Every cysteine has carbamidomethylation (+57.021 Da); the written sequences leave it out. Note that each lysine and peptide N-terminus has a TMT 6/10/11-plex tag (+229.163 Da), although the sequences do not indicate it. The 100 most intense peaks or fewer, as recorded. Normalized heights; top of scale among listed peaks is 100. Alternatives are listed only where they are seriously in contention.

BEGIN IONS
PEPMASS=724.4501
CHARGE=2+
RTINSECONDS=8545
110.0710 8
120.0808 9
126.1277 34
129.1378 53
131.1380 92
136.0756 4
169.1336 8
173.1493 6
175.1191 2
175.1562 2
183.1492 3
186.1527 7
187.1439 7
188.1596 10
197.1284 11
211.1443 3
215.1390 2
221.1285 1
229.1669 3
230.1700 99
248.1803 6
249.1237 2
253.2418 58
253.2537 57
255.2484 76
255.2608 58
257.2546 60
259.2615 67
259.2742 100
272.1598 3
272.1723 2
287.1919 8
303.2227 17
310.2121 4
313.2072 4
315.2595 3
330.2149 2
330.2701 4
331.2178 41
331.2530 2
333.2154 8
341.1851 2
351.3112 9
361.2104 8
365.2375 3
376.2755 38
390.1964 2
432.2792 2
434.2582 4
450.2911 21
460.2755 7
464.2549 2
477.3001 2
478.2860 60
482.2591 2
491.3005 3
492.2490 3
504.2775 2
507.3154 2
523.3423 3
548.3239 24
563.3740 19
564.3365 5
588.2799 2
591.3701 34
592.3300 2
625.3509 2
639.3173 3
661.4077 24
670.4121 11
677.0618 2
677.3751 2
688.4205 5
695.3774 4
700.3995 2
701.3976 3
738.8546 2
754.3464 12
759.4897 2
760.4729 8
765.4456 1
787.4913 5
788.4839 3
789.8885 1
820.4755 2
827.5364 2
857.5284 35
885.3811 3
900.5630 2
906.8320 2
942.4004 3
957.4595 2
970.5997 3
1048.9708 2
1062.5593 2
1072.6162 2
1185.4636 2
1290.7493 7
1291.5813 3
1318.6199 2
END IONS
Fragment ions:
376.2755	y1
491.3005	y2
548.3239	y3
661.4077	y4
760.4729	y5
857.5284	y6
331.2178	b1
478.2860	b2
591.3701	b3
688.4205	b4
787.4913	b5
1072.6162	b8
477.3001	y7-NH3²⁺
460.2755	b2-H2O
670.4121	b4-H2O
303.2227	a1
450.2911	a2
563.3740	a3
310.2121	int. LPV
482.2591	int. PVIGD
120.0808	imm(F)
230.1700	intact tag
126.1277	reporter ion
129.1378	reporter ion
131.1380	reporter ion
Proposed peptide: TFLPVIGDK
How sure: firm, 99%
Calculated monoisotopic mass: 1446.8852 Da | Error: +0.3 ppm | Backbone bonds with an ion: 8 of 8 | Order not fixed by the main ion series: none
Probable second peptide in the scan: MMFDMGMK, charge 2, m/z 724.86; its peaks: b2 492.2490, y2 507.3154, y3 564.3365, b3 639.3173, y4 695.3774, b4 754.3464, b5 885.3811

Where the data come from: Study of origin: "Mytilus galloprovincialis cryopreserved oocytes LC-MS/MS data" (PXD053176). The sample was prepared from Mytilus galloprovincialis. Sample details: material: oocytes; multiplexed conditions: seawater control, DMSO 1.5 M, ethylene glycol 1.5 M, each cryoprotectant with flash freezing or monitored slow freezing; fraction: 7. Protease for the digest: trypsin. Analysis was carried out on LTQ Orbitrap Elite.